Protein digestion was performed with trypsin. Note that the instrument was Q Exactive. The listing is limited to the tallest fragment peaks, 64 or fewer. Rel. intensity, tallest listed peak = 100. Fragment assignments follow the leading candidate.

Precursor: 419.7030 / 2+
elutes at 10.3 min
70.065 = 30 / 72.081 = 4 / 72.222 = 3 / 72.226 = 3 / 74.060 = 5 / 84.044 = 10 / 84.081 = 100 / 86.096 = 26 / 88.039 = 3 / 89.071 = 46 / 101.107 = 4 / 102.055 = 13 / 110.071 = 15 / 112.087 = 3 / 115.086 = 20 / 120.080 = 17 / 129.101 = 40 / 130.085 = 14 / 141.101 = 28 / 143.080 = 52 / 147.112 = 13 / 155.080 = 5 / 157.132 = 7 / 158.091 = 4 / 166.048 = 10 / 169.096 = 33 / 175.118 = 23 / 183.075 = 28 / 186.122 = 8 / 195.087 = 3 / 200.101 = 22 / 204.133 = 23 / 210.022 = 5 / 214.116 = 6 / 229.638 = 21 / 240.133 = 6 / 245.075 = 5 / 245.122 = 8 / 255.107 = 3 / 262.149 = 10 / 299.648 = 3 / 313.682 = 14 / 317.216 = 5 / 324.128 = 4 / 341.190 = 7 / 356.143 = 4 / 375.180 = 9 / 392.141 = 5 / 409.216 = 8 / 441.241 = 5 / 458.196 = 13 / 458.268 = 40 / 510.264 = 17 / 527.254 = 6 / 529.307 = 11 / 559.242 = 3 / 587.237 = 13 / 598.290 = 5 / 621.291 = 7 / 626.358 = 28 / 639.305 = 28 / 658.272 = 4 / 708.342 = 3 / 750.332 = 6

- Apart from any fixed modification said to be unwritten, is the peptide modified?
  No modification to report.

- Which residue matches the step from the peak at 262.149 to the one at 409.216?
  Gap: 147.067 | Match: phenylalanine (F) | Residue mass: 147.068

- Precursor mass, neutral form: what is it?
  Neutral mass = 2 × (m/z − 1.00728) = 837.391 Da.

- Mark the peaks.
  immonium T at 74.060; immonium E-H2O at 84.044; immonium E at 102.055; immonium R-NH3 at 112.087; immonium F at 120.080; y1-NH3 at 158.091; y1 at 175.118; b2-NH3 at 183.075; b2 at 200.101; y2-NH3 at 245.122; y2 at 262.149; y6-H2O++ at 375.180; y3 at 409.216; y4 at 510.264; b5-H2O at 559.242; y5-H2O at 621.291; y5 at 639.305; y6-NH3 at 750.332

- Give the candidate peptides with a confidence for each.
  AQETFSR
Confidence in the match: 0.99

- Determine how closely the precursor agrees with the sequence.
  Calculated m/z: 419.7063; error: -7.9 ppm.

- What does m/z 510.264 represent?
  Peak m/z 510.264 -> y4: the last 4 residues (TFSR), charge 1+.

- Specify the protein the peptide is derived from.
  Signal recognition particle protein (ffh, A0A0K2GG99), residues 310 to 316.